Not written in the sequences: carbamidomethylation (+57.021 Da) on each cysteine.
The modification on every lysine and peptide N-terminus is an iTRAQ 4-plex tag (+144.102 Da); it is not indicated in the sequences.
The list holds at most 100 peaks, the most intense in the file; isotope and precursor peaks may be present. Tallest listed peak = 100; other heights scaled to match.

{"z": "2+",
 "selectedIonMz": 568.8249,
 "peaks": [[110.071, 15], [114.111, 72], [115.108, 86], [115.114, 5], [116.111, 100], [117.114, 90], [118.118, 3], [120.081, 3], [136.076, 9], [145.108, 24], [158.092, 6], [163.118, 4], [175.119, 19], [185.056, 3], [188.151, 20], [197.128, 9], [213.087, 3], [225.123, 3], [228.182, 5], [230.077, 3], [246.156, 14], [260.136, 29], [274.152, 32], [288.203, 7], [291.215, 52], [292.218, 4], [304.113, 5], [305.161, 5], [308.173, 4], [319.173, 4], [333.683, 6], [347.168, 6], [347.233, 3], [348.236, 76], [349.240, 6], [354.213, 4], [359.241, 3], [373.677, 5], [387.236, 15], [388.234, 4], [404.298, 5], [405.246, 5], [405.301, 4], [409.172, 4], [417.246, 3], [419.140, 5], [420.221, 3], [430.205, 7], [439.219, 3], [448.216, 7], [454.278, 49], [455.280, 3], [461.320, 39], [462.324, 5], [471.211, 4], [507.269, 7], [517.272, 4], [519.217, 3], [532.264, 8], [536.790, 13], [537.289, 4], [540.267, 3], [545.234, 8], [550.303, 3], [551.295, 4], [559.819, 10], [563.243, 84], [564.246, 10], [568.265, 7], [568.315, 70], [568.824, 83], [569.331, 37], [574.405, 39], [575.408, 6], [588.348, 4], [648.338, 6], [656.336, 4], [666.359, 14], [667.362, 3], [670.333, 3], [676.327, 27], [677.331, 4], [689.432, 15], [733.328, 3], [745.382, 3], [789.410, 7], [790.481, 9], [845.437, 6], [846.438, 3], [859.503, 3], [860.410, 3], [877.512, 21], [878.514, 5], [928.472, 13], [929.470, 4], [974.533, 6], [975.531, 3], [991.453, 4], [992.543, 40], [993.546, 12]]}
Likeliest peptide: DSTDLLGK, probability 99%
Monoisotopic mass: 1135.6328 Da
Share of listed intensity explained: 65%
Backbone bonds with an ion: 7 of 7
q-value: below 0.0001
Protein: Calcium/calmodulin-dependent protein kinase type IV (Camk4, P08414)
Protein's organism: Mus musculus
Peak assignments:
* 116.111 = reporter
* 117.114 = reporter
* 115.108 = reporter
* 563.243 = b4
* 568.824 = p++
* 348.236 = y2
* 114.111 = reporter
* 291.215 = y1
* 574.405 = y4
* 461.320 = y3
* 569.331 = p++ isotope
* 260.136 = b1
* 676.327 = b5
* 145.108 = tag ion
* 877.512 = y7
* 689.432 = y5
* 559.819 = p-H2O++
* 564.246 = b4 isotope
* 790.481 = y6
* 545.234 = b4-H2O
* 430.205 = b3-H2O
* 789.410 = b6
* 448.216 = b3
* 349.240 = y2 isotope
* 347.168 = b2
* 575.408 = y4 isotope
* 462.324 = y3 isotope
* 115.114 = reporter
* 304.113 = int STD
* 878.514 = y7 isotope
* 292.218 = y1 isotope
* 319.173 = a2
* 677.331 = b5 isotope
* 420.221 = a3
* 859.503 = y7-H2O
* 118.118 = reporter isotope

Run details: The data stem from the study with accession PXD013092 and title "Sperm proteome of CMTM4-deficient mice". Source organism: Mus musculus. Sample details: material: sperm; itraq mix: Cmtm4 knockout and wild type. Digest: trypsin. Note that the instrument was Q Exactive.